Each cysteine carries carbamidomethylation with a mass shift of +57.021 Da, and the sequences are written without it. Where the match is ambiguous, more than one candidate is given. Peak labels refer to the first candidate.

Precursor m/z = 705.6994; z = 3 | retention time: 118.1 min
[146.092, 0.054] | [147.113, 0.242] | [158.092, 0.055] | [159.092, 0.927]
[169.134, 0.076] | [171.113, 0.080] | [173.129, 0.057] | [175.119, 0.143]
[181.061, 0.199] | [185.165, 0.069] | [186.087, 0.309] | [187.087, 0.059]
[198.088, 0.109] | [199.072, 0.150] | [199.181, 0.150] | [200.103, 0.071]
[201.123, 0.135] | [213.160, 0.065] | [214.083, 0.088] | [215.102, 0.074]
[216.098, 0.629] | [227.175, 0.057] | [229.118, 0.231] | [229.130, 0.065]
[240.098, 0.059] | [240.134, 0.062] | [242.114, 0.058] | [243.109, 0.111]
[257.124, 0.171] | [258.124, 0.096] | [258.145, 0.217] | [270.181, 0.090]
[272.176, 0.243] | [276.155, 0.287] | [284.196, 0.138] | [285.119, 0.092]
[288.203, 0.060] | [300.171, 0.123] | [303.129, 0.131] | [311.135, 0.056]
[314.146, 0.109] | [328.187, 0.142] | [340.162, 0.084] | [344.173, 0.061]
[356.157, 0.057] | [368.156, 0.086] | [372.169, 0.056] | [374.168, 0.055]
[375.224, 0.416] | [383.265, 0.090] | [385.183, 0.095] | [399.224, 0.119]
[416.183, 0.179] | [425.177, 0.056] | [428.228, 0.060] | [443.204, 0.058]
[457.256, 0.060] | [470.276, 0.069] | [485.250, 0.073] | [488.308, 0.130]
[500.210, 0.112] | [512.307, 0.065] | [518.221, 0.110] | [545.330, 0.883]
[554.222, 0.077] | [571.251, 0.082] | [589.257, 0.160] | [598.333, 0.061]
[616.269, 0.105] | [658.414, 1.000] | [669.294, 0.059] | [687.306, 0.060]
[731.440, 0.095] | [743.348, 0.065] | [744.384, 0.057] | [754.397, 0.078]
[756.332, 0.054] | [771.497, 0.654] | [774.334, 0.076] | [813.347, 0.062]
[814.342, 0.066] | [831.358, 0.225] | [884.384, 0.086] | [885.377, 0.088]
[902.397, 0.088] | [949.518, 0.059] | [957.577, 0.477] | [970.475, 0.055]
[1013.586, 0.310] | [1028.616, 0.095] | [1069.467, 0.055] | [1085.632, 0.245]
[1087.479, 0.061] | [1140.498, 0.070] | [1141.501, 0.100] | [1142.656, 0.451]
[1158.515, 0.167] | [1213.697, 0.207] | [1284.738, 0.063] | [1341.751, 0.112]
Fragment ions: 147.11 y1 +K, 276.16 y2 +E, 375.22 y3 +V, 488.31 y4 +I, 545.33 y5 +G, 658.41 y6 +I, 771.50 y7 +I, 957.58 y8 +W, 1028.62 y9 +A, 1085.63 y10 +G, 1142.66 y11 +G, 1213.70 y12 +A, 1284.74 y13 +A, 1341.75 y14 +G, 216.10 b2 +SQ, 303.13 b3 +S, 518.22 b6 +SGA, 589.26 b7 +A, 774.33 b9 +GQ, 831.36 b10 +G, 902.40 b11 +A, 1087.48 b14 +AGG, 1158.52 b15 +A, 258.15 y2-H2O, 198.09 b2-H2O, 199.07 b2-NH3, 285.12 b3-H2O, 500.21 b6-H2O, 571.25 b7-H2O, 756.33 b9-H2O, 813.35 b10-H2O, 884.38 b11-H2O, 885.38 b11-NH3, 1069.47 b14-H2O, 1140.50 b15-H2O, 158.09 GQ-CO internal, 171.11 IG internal, 185.17 IV-CO internal, 186.09 GQ internal, 199.18 II-CO internal, 200.10 GAA internal, 201.12 VE-CO internal, 213.16 IV internal, 227.18 II internal, 229.12 VE internal, 243.11 GQG internal, 257.12 AGQ internal, 258.12 AW internal, 270.18 GIV internal, 272.18 WI-CO internal, 284.20 IIG internal, 300.17 WI internal, 314.15 AGQG internal, 372.17 GGAW internal, 383.27 IGIV internal, 399.22 GIVE internal, 428.23 GAWI internal, 470.28 WIIG internal, 159.09 imm(W)
Potential peptides:
- SQSSGAAGQGAAGGAWIIGIVEK | 99%
Modified residues: none | Formula: C91H147N27O31 | Share of listed intensity explained: 77% | Bonds covered: 18 of 22 | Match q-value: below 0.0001 | Organism: Dicentrarchus labrax | Measured neutral mass: 2114.076 Da

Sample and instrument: The sample was taken from Dicentrarchus labrax. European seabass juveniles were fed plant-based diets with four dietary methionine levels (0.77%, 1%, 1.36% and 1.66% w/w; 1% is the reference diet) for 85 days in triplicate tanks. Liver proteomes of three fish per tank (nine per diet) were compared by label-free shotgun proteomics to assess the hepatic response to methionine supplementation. The proteins had been digested by trypsin. Tandem mass spectra were obtained on Q Exactive.